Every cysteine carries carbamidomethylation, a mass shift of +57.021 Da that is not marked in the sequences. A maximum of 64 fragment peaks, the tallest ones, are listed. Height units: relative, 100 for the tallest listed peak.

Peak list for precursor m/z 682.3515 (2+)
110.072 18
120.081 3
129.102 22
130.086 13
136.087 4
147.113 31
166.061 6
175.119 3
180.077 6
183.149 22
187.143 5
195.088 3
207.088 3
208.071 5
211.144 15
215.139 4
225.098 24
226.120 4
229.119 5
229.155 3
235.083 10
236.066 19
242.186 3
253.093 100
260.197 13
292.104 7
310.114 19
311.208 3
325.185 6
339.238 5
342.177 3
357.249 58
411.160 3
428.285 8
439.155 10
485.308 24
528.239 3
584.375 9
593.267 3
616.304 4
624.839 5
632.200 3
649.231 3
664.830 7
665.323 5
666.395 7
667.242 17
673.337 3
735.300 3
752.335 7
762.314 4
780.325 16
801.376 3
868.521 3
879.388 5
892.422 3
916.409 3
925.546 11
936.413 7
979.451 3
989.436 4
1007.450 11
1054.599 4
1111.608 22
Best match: DHGEGGNIVGAPLK
Match probability: 99%
Modifications: none
Elemental formula: C58H94N18O20
Monoisotopic mass: 1362.6892 Da
Explained intensity: 83%
Protein match: Orotate phosphoribosyltransferase (ura-5, Q7RVF7)
Residues: 114-127
Protein's organism: Neurospora crassa
Measured neutral mass: 1362.688 Da
Stretches of unproven order: G6-N7
Ion assignments: imm H at 110.072 | y1-H2O at 129.102 | y1-NH3 at 130.086 | y1 at 147.113 | int PL-CO at 183.149 | int HG at 195.088 | int PL at 211.144 | a2 at 225.098 | int GAP at 226.120 | b2-H2O at 235.083 | y2-H2O at 242.186 | b2 at 253.093 | y2 at 260.197 | b3-H2O at 292.104 | b3 at 310.114 | int VGAP at 325.185 | y3-H2O at 339.238 | int GGNI at 342.177 | y3 at 357.249 | a4 at 411.160 | y4 at 428.285 | b4 at 439.155 | y5 at 485.308 | y6 at 584.375 | y13²⁺ at 624.839 | b7-H2O at 649.231 | b7 at 667.242 | precursor-H2O²⁺ at 673.337 | a8 at 752.335 | b8-H2O at 762.314 | b8 at 780.325 | y9 at 868.521 | b9 at 879.388 | y10 at 925.546 | b10 at 936.413 | a11 at 979.451 | b11-H2O at 989.436 | b11 at 1007.450 | y11 at 1054.599 | y12 at 1111.608

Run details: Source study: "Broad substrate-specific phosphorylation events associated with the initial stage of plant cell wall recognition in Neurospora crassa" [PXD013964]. The material is from Neurospora crassa. The sample: strain: FGSC 2489; genotype: wild type; medium: Vogel's salts, pre-grown on 2% sucrose; treatment: glucomannodextrins; dose: 2 mM; time: 2 minute. Protease: trypsin. Instrument | Q Exactive.